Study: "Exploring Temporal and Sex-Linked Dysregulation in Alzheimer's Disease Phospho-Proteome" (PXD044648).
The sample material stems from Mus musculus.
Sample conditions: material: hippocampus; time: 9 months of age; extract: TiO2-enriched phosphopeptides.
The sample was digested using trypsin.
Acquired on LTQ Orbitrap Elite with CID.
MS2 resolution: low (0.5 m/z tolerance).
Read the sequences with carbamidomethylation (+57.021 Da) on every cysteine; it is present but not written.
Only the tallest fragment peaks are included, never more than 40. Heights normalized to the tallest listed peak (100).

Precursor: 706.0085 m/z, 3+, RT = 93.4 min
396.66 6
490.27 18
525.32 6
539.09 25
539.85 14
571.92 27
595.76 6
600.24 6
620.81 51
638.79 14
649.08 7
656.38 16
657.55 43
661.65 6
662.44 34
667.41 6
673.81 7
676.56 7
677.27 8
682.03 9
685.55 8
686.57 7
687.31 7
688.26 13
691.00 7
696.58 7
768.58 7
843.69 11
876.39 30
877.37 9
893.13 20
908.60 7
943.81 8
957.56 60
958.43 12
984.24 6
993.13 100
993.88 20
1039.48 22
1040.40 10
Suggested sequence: GRLDS(ph)GQLGLYPANYVEAI
Assignment confidence: 90%
Modified residues: phosphorylation on S5 | Chemical formula: C91H143N24O32P | Monoisotopic mass: 2115.0038 Da | Mass error: -0.1 ppm | Matched intensity: 57% | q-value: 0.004 | From protein: Protein kinase C and casein kinase substrate in neurons protein 1 (Pacsin1, Q61644) | Protein positions: 423-441 | Organism: Mus musculus | Precursor neutral mass: 2115.004 Da
Identified fragments:
| m/z | ion |
|---|---|
| 993.13 | b18²⁺ |
| 957.56 | b17²⁺ |
| 620.81 | b11²⁺ |
| 876.39 | y8 |
| 571.92 | b11-H3PO4²⁺ |
| 539.09 | b10²⁺ |
| 1039.48 | y9 |
| 893.13 | b16²⁺ |
| 490.27 | b10-H3PO4²⁺ |
| 843.69 | b15²⁺ |
| 1040.40 | y9 isotope |
| 877.37 | y8 isotope |
| 908.60 | b17-H3PO4²⁺ |